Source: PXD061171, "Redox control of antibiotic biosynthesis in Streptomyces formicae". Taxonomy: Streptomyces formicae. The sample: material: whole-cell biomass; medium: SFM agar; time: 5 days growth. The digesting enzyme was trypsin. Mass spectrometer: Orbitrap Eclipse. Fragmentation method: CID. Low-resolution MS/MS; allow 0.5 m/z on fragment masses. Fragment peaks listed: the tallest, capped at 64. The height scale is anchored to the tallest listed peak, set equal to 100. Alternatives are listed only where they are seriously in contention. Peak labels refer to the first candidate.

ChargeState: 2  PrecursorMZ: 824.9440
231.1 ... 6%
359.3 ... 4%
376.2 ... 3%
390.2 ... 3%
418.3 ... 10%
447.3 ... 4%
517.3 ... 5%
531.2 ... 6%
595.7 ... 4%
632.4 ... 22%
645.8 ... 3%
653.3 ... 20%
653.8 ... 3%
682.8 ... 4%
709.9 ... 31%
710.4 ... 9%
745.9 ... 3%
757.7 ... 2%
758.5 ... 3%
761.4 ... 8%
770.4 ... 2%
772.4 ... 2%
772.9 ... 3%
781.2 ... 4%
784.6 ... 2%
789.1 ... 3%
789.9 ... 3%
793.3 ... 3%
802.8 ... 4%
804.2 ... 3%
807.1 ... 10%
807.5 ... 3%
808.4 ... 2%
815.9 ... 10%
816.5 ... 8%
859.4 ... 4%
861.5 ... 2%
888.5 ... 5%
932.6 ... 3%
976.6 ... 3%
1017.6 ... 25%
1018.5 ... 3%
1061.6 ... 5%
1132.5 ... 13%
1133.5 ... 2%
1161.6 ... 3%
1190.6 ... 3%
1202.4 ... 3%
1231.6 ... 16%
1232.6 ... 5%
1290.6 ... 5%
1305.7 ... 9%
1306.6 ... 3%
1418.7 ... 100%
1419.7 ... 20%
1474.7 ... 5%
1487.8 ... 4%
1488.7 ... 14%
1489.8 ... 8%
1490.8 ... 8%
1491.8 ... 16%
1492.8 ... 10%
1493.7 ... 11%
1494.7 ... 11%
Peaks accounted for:
ion	m/z
y3	359.3
a1	390.2
b1	418.3
b2	517.3
b3	632.4
b4	761.4
y7-NH3	770.4
precursor-H2O^2	815.9
y8	888.5
b6	976.6
y9	1017.6
y9 13C	1018.5
y10	1132.5
y10 13C	1133.5
b8	1161.6
y11	1231.6
y11 13C	1232.6
b9	1290.6
b11	1474.7
Match: (+304.21)-LVDETNGQELAR
Match probability: 0.80
Close rivals: (+304.21)-IVDETNGQELAR (confidence 0.20)
I/L variants: identical fragment masses.
Observed mass: 1647.873 Da